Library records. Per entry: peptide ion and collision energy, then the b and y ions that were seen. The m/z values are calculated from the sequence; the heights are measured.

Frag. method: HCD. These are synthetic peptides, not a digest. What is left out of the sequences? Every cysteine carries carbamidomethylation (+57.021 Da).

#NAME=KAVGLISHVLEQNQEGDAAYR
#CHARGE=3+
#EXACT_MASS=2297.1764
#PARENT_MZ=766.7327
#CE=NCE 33
m/e	norm. int.	Ion
175.119	46	y1
200.139	22	b2
299.208	17	b3
338.182	28	y2
356.229	5	b4
403.748	77	b8^2+
409.219	17	y3
453.282	44	b9^2+
469.313	15	b5
480.257	100	y4
509.824	13	b10^2+
574.345	20	b11^2+
582.397	15	b6
595.283	13	y5
638.375	12	b12^2+
652.305	79	y6
669.429	30	b7
695.396	6	b13^2+
759.425	4	b14^2+
781.348	59	y7
806.488	41	b8
815.384	9	y14^2+
858.900	7	y15^2+
905.557	22	b9
909.406	25	y8
915.442	3	y16^2+
1000.495	8	y18^2+
1018.641	8	b10
1023.449	38	y9
1050.029	6	y19^2+
1085.548	7	y20^2+
1147.683	8	b11
1151.508	24	y10
1275.742	4	b12
1280.550	19	y11
1393.634	19	y12
1492.703	3	y13

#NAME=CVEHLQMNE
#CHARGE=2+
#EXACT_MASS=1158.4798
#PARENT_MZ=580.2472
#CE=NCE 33
m/e	norm. int.	Ion
148.060	31	y1
260.106	16	b2
262.103	35	y2
384.179	41	b6^2+
526.208	46	b4
639.292	67	b5
767.350	100	b6
898.391	30	b7
1012.434	6	b8

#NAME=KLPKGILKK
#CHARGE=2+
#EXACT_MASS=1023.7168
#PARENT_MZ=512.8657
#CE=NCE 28
m/e	norm. int.	Ion
147.113	14	y1
242.186	17	b2
275.208	3	y2
388.292	2	y3
392.276	27	y7^2+
439.813	5	b8^2+
448.818	14	y8^2+
558.397	5	y5
637.440	12	b6
750.524	7	b7
783.545	100	y7
878.619	12	b8
896.629	14	y8

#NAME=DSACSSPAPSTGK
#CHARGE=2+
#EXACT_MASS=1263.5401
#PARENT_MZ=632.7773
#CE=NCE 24
m/e	norm. int.	Ion
147.113	8	y1
203.066	9	b2
274.103	13	b3
392.214	8	y4
434.134	19	b4
489.267	48	y5
496.229	25	y10^2+
521.166	10	b5
531.748	25	y11^2+
608.198	12	b6
657.357	100	y7
744.389	48	y8
776.288	13	b8
831.421	70	y9
991.451	23	y10
1062.488	10	y11